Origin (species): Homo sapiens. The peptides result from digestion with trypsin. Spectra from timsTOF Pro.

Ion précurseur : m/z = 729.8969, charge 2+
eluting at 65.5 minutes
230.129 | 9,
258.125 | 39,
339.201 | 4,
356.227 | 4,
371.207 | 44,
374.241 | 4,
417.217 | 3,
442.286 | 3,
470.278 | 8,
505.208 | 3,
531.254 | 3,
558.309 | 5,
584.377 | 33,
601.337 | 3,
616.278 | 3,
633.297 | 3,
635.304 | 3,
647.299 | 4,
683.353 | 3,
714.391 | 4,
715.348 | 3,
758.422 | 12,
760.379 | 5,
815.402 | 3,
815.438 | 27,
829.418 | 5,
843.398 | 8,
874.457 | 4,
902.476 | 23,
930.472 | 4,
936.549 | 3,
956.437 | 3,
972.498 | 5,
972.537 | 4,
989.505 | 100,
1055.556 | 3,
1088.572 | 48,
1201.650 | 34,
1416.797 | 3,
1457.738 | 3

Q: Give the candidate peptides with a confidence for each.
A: AWLVSSGC(pam)PLQVK
Chance of being right: 0.99
Competing matches: -

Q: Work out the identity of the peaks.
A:
230.129 a2
258.125 b2
339.201 int PLQ
356.227 y3-H2O
371.207 b3
374.241 y3
470.278 b4
584.377 y5
601.337 y11^2+
683.353 b7-H2O
758.422 y6
815.438 y7
902.476 y8
972.498 y9-NH3
989.505 y9
1088.572 y10
1201.650 y11